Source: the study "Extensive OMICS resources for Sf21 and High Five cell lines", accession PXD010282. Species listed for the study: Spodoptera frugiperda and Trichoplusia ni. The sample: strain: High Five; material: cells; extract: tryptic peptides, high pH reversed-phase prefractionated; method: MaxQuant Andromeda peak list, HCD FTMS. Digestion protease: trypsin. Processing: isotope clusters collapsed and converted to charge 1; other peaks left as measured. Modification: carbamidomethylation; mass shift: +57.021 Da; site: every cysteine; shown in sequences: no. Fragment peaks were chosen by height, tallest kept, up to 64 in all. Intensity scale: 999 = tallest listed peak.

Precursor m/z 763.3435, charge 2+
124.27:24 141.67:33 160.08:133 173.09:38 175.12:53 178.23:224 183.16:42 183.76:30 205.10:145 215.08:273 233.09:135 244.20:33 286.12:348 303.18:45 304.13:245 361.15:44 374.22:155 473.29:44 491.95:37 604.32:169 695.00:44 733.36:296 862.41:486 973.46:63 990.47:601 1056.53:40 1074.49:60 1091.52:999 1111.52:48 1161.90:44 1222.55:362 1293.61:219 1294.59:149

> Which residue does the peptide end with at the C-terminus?
Arginine, i.e. R.

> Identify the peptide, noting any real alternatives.
MTAMTQEEMVAGAR [99%]

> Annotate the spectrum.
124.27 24 ?
141.67 33 ?
160.08 133 ?
173.09 38 internal TA
175.12 53 y1
178.23 224 ?
183.16 42 ?
183.76 30 ?
205.10 145 a2
215.08 273 b2-H2O
233.09 135 b2
244.20 33 ?
286.12 348 b3-H2O
303.18 45 y3
304.13 245 b3
361.15 44 internal MTQ
374.22 155 y4
473.29 44 y5
491.95 37 ?
604.32 169 y6
695.00 44 ?
733.36 296 y7
862.41 486 y8
973.46 63 ?
990.47 601 y9
1056.53 40 ?
1074.49 60 y10-NH3
1091.52 999 y10
1111.52 48 ?
1161.90 44 ?
1222.55 362 y11
1293.61 219 y12
1294.59 149 ?

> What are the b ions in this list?
b2 and b3.

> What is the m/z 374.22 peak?
m/z 374.22 corresponds to y4, i.e. the last 4 residues (AGAR), charge 1+.

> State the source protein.
Kinesin light chain (LOC118267466, A0A9R0DNA2, Spodoptera frugiperda), residues 19 to 32 (other genes whose proteins hold it: 3).

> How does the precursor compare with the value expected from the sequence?
The expected m/z is 763.3440, making the error -0.7 ppm.